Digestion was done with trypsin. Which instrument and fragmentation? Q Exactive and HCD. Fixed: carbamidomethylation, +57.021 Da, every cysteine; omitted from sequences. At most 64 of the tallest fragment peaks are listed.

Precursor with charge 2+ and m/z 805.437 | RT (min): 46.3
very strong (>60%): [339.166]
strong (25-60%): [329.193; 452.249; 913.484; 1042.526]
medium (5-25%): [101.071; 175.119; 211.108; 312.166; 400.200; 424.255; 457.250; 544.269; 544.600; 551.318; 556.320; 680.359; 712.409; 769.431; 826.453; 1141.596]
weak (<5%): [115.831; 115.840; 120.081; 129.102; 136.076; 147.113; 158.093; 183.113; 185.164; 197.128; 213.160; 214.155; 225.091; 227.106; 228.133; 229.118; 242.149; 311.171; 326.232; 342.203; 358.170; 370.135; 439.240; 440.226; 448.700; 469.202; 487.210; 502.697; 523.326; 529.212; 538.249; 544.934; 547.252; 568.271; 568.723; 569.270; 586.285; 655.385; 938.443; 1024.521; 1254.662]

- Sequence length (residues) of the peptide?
  Peptide length = 16 residues.

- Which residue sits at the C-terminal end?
  Arginine, written R.

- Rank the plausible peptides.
  QVQLVQ[+0.9840]SGGGVVQPGR
Posterior probability: 99%

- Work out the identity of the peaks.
  y1 at 175.119; y3 at 329.193; y4 at 457.250; y5 at 556.320; y6 at 655.385; y7 at 712.409; y8 at 769.431; y9 at 826.453; y10 at 913.484; y11 at 1042.526; y12 at 1141.596; b2 at 228.133; y1-NH3 at 158.093; y3-NH3 at 312.166; y4-H2O at 439.240; y4-NH3 at 440.226; y11-H2O at 1024.521; b2-NH3 at 211.108; b3-NH3 at 339.166; b4-NH3 at 452.249; b5-NH3 at 551.318; b6-NH3 at 680.359; a1 at 101.071; LV-CO internal at 185.164; LV internal at 213.160; QL-CO internal at 214.155; VQ[+0.9840] internal at 229.118; QL internal at 242.149; LVQ[+0.9840] internal at 342.203; VVQP internal at 424.255

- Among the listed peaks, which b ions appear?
  b2.

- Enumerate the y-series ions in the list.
  y1, y3, y4, y5, y6, y7, y8, y9, y10, y11 and y12.

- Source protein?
  Immunoglobulin gamma-1 heavy chain (P0DOX5, Homo sapiens), residues 1 to 16.

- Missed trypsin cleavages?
  Zero.